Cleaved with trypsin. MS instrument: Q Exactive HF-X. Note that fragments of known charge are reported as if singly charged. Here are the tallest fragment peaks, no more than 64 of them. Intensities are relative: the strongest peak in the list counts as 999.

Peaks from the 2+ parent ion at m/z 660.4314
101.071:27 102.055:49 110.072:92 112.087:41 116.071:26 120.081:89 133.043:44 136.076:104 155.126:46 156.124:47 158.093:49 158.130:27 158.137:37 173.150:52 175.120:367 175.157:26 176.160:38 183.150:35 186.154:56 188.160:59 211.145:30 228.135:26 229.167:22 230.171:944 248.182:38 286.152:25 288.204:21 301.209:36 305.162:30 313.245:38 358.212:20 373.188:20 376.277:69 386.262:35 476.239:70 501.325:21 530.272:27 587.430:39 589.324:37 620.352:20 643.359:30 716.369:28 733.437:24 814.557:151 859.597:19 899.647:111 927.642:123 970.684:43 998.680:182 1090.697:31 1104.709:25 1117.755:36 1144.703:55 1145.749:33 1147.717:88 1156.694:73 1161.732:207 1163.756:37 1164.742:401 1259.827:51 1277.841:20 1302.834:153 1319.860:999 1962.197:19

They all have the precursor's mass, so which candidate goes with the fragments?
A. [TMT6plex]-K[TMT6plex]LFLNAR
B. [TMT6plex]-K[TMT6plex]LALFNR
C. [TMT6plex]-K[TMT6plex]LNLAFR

Result: C, [TMT6plex]-K[TMT6plex]LNLAFR. The number of matched b and y ions is 5 for A, 5 for B and 8 for C.

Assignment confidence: near certain
Ions assigned:
* 112.087 = imm. R-NH3
* 120.081 = imm. F
* 158.093 = y1-NH3
* 175.120 = y1
* 230.171 = cleaved tag
* 305.162 = y2-NH3
* 587.430 = b1
* 620.352 = y5
* 733.437 = y6
* 814.557 = b3
* 899.647 = a4
* 927.642 = b4
* 970.684 = a5
* 998.680 = b5
* 1117.755 = a6
* 1145.749 = b6
* 1319.860 = parent